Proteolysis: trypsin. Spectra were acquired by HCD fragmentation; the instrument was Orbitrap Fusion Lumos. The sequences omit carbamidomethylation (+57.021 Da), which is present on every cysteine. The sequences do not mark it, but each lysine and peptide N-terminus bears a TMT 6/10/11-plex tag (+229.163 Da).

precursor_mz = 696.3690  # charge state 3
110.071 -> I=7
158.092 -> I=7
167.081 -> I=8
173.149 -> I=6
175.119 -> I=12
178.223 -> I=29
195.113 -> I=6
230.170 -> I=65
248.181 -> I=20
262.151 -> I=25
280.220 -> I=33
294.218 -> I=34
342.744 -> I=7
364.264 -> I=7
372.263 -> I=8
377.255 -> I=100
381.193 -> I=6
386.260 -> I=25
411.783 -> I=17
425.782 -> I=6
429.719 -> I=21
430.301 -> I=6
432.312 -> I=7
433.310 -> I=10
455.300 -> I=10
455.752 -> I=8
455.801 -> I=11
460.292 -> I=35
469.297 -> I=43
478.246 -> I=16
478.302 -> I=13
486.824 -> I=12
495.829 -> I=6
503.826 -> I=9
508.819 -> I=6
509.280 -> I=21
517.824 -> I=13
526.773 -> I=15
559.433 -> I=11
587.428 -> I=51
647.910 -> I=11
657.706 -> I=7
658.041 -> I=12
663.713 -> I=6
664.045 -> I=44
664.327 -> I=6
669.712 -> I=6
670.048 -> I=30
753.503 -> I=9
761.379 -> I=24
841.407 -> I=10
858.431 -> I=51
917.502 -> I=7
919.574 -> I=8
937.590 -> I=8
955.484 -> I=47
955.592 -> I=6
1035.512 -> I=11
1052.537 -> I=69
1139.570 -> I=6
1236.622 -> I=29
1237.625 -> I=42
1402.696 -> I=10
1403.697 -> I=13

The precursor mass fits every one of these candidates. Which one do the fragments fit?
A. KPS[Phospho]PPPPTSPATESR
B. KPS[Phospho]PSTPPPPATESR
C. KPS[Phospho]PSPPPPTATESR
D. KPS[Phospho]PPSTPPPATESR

Which one? C, KPS[Phospho]PSPPPPTATESR. Series b and y, matched ions: 7 for A, 9 for B, 16 for C and 9 for D.

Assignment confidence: 99%
What each peak is: {"158.09": "y1-NH3", "175.12": "y1", "195.11": "internal-PP", "230.17": "cleaved tag", "262.15": "y2", "294.22": "b1^2", "342.74": "b2^2", "377.26": "b3-H3PO4^2", "381.19": "y7^2", "425.78": "b4-H3PO4^2", "429.72": "y8^2", "469.30": "b5-H3PO4^2", "478.25": "y9^2", "509.28": "b5-H2O^2", "517.82": "b6-H3PO4^2", "526.77": "y10^2", "559.43": "a1", "587.43": "b1", "663.71": "parent-H3PO4^3", "664.33": "y6", "753.50": "b3-H3PO4", "761.38": "y7", "841.41": "y8-NH3", "858.43": "y8", "937.59": "b5-H3PO4", "955.48": "y9", "1035.51": "y10-NH3", "1052.54": "y10", "1139.57": "y11", "1236.62": "y12", "1237.63": "y12 M+1", "1402.70": "y14-H3PO4", "1403.70": "y14-H3PO4 M+1"}